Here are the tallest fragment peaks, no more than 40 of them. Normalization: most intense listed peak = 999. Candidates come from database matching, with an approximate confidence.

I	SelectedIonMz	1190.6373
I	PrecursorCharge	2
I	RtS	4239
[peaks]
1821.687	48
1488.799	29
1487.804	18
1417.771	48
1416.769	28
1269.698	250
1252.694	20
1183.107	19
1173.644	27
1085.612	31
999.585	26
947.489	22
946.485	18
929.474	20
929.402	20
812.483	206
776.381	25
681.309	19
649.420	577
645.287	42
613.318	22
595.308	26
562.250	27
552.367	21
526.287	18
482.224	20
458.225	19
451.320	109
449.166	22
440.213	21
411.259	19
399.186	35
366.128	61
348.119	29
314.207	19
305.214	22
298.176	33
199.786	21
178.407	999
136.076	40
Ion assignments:
649.420 y3
1269.698 y9
812.483 y4
451.320 y1
366.128 b3
1417.771 y10 iso1
136.076 immonium Y
1085.612 y7
348.119 b3-H2O
1488.799 y11 iso1
1416.769 y10
562.250 b5-H2O
776.381 b7-H2O
305.214 cleaved tag
552.367 y2
681.309 b6
314.207 TLV internal
458.225 PSSSV internal
1487.804 y11
946.485 b9-H2O
Peptide candidates:
1) YSDLTTLVAFPSSSVYPTK[TMTpro], almost certain, 99%
Calculated mass: 2379.2534 Da
Precursor mass error: +2.8 ppm
Matched intensity: 52%
Bonds covered: 10 of 18
Protein's organism: Homo sapiens
Neutral mass: 2379.260 Da

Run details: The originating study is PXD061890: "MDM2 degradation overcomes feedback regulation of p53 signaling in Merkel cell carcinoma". In terms of species, the sample is from Homo sapiens. The peptides come from proteins digested with trypsin. Instrument: Orbitrap Fusion Lumos (fragmentation by HCD).